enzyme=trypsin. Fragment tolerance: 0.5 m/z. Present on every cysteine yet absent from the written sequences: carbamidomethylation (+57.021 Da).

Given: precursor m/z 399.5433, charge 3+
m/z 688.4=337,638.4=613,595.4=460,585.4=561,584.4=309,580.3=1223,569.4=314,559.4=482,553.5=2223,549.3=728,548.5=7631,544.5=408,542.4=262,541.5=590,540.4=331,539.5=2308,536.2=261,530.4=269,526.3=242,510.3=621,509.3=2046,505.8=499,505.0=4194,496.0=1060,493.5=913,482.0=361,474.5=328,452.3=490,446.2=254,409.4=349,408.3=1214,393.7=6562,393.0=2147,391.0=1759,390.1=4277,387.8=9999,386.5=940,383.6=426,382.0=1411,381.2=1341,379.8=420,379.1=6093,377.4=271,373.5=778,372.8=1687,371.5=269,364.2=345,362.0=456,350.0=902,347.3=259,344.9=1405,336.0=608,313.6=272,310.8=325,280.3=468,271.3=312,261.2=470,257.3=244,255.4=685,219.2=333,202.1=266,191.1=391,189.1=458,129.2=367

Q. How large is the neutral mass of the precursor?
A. Computed: 1195.608 Da. Method: (m/z − 1.00728) × 3.

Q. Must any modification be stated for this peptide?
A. No, none.

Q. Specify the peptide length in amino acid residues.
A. 10 residues long.

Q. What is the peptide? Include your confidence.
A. TSKLEETFNK
Conf.: almost certain

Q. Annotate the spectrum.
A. y2 (261.2) | y3 (408.3) | y4 (509.3) | y5 (638.4) | y8^2 (505.0) | y9^2 (548.5) | b2 (189.1) | b5 (559.4) | b6 (688.4) | b6^2 (344.9) | y3-H2O (390.1) | y9-H2O^2 (539.5) | b7-H2O^2 (386.5) | prec-H2O^3 (393.7) | y3 13C (409.4) | y4 13C (510.3)